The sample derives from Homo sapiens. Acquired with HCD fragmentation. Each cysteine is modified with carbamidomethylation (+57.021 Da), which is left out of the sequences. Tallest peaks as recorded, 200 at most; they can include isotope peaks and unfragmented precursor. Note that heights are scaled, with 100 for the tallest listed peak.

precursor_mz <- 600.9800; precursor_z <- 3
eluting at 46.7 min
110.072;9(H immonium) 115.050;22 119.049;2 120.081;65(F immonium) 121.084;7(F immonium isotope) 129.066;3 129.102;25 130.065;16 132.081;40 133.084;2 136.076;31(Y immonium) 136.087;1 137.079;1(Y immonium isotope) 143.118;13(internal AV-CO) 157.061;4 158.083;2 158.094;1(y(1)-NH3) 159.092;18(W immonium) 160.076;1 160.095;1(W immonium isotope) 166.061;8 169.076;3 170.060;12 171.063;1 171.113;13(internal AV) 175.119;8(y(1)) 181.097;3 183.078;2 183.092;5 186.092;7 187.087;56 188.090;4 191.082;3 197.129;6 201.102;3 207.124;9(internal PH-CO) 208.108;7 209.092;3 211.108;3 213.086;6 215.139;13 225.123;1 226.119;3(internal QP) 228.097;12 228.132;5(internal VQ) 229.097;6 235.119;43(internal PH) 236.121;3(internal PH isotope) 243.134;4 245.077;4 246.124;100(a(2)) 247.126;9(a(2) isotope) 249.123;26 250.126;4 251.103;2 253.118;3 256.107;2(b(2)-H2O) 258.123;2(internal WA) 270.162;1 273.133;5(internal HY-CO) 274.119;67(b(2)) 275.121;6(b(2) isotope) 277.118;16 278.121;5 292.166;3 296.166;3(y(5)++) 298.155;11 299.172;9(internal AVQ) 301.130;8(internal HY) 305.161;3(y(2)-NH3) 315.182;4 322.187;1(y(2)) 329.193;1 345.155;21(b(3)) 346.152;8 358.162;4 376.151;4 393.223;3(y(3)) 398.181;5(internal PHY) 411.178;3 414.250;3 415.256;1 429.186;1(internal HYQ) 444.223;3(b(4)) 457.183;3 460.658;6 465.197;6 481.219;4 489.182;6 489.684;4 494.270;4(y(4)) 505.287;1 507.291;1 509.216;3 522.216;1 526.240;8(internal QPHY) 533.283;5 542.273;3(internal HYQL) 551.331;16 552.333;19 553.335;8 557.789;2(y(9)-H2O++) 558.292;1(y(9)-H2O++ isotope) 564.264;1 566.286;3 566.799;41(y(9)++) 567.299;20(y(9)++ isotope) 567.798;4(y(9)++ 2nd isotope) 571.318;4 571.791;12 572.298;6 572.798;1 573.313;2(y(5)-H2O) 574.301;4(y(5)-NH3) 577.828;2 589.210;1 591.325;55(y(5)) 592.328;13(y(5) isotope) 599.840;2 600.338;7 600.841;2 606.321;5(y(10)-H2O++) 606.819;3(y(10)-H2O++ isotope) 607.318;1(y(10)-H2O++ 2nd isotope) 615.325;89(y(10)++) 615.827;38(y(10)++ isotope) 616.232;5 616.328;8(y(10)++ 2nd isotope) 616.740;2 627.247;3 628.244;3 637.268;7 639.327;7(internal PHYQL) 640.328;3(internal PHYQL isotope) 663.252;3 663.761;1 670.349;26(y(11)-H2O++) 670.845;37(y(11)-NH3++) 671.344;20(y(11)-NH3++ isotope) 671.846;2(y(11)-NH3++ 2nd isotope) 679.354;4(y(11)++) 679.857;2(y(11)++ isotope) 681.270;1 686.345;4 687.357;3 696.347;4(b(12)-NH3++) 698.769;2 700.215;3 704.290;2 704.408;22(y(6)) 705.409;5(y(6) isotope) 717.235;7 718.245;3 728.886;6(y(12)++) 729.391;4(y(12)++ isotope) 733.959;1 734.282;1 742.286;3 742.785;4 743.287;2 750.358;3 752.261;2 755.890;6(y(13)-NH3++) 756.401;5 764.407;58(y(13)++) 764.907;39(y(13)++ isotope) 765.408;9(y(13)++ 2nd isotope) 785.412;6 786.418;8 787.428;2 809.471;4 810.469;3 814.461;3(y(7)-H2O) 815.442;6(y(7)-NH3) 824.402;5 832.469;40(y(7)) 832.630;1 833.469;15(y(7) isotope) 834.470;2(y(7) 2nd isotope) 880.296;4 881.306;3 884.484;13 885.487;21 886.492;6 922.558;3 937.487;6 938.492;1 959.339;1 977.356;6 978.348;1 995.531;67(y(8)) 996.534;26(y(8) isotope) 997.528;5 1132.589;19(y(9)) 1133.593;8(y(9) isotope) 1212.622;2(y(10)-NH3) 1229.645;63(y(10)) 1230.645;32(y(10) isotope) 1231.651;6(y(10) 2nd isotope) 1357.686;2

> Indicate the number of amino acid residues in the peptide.
15 residues.

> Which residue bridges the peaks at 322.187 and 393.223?
The gap amounts to 71.036; the matching residue is alanine (A) at residue mass 71.037.

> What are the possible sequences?
- SWAVQPHYQLPTAFR (prob. 99%)

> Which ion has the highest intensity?
m/z 246.124 represents a(2), namely the first 2 residues (SW), charge 1+, minus CO.